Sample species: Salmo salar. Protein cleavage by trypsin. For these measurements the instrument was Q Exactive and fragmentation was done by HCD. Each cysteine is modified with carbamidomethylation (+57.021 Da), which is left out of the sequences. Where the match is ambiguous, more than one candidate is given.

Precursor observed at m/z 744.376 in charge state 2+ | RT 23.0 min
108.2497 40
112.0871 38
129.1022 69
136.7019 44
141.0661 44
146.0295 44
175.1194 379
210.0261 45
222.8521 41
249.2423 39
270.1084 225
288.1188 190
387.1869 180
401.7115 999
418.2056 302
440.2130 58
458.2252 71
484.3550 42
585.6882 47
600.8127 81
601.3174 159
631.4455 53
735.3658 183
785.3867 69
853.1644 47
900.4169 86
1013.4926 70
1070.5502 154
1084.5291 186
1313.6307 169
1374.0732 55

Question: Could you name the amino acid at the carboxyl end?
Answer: Arginine (R).

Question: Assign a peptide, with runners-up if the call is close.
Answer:
- ASEVAIDIRDNER (99%)

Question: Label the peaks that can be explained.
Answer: imm R-NH3 = 112.0871; b2-H2O = 141.0661; y1 = 175.1194; b3-H2O = 270.1084; b3 = 288.1188; b4 = 387.1869; y6^2 = 401.7115; y3 = 418.2056; b5-H2O = 440.2130; b5 = 458.2252; y10^2 = 600.8127; precursor-H2O^2 = 735.3658; y6-NH3 = 785.3867; y7-NH3 = 900.4169; y8-NH3 = 1013.4926; b10 = 1070.5502; y9-NH3 = 1084.5291; b12 = 1313.6307

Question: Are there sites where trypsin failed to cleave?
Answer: 1; cleavage was missed after R9.

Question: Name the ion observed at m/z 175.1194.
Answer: m/z 175.1194 is labelled y1, which refers to the last residue (R), charge 1+.

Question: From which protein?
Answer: Gelsolin (LOC106584171, A0A1S3PAL0), residues 184 to 196.